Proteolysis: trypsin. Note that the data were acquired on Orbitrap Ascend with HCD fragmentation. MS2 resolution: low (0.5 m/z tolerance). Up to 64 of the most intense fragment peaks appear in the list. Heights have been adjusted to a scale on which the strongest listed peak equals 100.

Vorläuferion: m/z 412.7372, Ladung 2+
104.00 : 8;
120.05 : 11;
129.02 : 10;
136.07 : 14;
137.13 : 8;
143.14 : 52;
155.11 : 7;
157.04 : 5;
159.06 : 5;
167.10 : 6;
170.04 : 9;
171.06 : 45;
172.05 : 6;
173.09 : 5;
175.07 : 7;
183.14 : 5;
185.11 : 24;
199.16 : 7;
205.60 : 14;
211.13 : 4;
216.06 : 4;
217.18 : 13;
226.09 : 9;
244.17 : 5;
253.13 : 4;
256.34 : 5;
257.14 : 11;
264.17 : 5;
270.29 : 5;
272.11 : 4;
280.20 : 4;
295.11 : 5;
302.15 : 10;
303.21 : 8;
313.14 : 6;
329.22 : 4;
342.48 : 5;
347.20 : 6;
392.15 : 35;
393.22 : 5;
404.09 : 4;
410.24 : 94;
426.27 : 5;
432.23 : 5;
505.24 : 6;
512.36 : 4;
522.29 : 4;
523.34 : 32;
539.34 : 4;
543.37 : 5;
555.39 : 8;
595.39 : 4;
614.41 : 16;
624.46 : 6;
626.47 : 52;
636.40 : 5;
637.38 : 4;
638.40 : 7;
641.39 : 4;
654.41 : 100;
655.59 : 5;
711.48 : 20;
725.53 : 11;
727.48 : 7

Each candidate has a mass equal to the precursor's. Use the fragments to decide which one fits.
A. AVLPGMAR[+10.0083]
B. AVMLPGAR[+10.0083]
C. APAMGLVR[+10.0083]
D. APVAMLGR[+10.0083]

Candidate B: AVMLPGAR[+10.0083]. Compare the matched b and y ions: 4 for A, 10 for B, 1 for C and 1 for D.

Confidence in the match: high, 99%
Peak annotations:
104.00  Imm-M
143.14  a2
167.10  y1-H2O
171.06  b2
185.11  y1
205.60  y4++
302.15  b3
313.14  y3
410.24  y4
512.36  b5
523.34  y5
636.40  y6-H2O
654.41  y6
655.59  y6 isotope